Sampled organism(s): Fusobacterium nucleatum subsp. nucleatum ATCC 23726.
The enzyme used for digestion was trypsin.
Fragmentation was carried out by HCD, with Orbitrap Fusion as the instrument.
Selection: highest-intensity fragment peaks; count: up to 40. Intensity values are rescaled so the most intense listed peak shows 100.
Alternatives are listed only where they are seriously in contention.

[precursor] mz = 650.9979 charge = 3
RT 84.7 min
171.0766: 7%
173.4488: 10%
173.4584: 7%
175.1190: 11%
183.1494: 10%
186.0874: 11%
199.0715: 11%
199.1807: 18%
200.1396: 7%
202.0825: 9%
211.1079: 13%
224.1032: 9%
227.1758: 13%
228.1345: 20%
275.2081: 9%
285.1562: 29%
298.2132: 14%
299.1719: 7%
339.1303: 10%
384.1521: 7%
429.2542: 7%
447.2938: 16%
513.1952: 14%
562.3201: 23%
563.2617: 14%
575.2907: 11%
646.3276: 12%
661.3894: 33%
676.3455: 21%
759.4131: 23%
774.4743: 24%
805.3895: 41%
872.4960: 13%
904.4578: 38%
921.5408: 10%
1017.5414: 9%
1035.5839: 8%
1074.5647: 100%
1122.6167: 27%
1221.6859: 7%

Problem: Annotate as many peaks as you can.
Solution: y2 +KK = 275.2081; y4 +TA = 447.2938; y5 +D = 562.3201; y6 +V = 661.3894; y7 +L = 774.4743; y8 +F = 921.5408; y9 +N = 1035.5839; y10 +S = 1122.6167; y11 +V = 1221.6859; b2-H2O = 199.0715; b4-H2O = 384.1521; b5-H2O = 513.1952; QAV internal = 299.1719

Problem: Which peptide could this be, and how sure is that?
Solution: ESANEQAVSNFLVDTAKK (0.99)
Another precursor seems to contribute: VQGLVEIMQER, charge 2, m/z 651.35; its peaks: y1 = 175.1190; b2 = 228.1345; b3 = 285.1562; y4 = 563.2617; y5 = 676.3455; y6 = 805.3895; y7 = 904.4578; y8 = 1017.5414; y9 = 1074.5647